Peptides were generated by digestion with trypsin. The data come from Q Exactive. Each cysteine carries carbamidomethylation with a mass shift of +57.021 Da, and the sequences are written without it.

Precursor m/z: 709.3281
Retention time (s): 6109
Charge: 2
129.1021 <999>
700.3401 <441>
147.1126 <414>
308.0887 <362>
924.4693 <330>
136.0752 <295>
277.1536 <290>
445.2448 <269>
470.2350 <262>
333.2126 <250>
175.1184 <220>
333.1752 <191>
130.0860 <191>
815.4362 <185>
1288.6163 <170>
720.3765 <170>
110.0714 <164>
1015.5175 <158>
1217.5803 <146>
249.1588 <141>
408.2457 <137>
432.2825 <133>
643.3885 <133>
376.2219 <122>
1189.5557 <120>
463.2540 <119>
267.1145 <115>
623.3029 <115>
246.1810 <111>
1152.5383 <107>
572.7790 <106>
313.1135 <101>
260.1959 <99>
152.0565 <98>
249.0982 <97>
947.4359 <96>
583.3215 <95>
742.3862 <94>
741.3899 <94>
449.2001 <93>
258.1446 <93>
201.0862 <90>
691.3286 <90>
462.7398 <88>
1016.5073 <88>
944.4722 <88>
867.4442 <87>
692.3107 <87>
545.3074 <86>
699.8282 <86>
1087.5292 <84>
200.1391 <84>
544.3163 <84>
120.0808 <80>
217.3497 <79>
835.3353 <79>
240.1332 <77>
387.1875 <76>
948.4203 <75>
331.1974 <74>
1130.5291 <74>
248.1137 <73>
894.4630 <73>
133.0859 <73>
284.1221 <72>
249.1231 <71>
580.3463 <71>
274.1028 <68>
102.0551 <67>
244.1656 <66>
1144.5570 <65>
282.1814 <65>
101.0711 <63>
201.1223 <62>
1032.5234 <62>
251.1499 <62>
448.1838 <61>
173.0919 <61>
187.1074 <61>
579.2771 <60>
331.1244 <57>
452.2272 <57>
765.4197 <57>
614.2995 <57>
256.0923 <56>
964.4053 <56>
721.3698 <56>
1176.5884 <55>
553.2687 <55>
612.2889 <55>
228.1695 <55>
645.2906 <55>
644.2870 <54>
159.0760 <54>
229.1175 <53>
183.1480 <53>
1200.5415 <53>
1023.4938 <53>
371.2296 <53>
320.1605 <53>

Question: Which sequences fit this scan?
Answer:
1. GDTGYGFHLHGEK (confident, 99%)

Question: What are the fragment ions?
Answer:
y1-18 129.1021
y1 147.1126
y8 924.4693
immonium Y 136.0752
y4 470.2350
y3 333.1752
y1-17 130.0860
y6 720.3765
immonium H 110.0714
y11^2+ 623.3029
y10^2+ 572.7790
b4-18 313.1135
y5 583.3215
y2-18 258.1446
y8^2+ 462.7398
y7 867.4442
y9 1087.5292
immonium F 120.0808
b8 835.3353
b9 948.4203
b3 274.1028
immonium E 102.0551
y10 1144.5570
b4 331.1244
y4-18 452.2272
y11-18^2+ 614.2995
b3-18 256.0923

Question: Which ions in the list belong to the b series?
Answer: b3, b4, b8 and b9.

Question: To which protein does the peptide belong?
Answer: Na(+)/H(+) exchange regulatory cofactor NHE-RF (nherf1a, Q7ZVX1), residues 15 to 27; the same sequence is also encoded elsewhere (other genes: 1).

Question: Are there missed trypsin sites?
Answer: No, none.

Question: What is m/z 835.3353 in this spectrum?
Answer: m/z 835.3353 is identified as b8, representing the first 8 residues (GDTGYGFH), charge 1+.